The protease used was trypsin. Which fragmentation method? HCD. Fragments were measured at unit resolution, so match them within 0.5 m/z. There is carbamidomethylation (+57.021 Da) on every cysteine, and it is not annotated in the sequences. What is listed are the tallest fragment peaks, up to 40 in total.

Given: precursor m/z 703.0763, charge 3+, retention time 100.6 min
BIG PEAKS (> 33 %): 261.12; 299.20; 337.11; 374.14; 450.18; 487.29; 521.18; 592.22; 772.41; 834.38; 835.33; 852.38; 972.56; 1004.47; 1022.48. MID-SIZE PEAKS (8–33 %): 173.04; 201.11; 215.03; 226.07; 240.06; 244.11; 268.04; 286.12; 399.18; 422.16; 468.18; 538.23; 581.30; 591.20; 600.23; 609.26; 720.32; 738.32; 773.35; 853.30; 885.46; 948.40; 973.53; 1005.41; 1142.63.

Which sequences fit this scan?
QPQLAAENLGISLATLLLNK (0.99)

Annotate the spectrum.
mz,ion
772.41,y7
337.11,b3-NH3
972.56,y9
852.38,b8
450.18,b4-NH3
834.38,b8-H2O
1022.48,b10
261.12,y2
487.29,y4
374.14,y3
1004.47,b10-H2O
592.22,b6-NH3
226.07,b2
581.30,a6
1005.41,b10-H2O M+1
720.32,b7-H2O
738.32,b7
973.53,y9 M+1
244.11,y2-NH3 or y4²⁺
885.46,y8
1142.63,y11
948.40,b9-NH3
609.26,b6
853.30,b8 M+1
538.23,b5
591.20,b6-H2O
600.23,y5
773.35,y7 M+1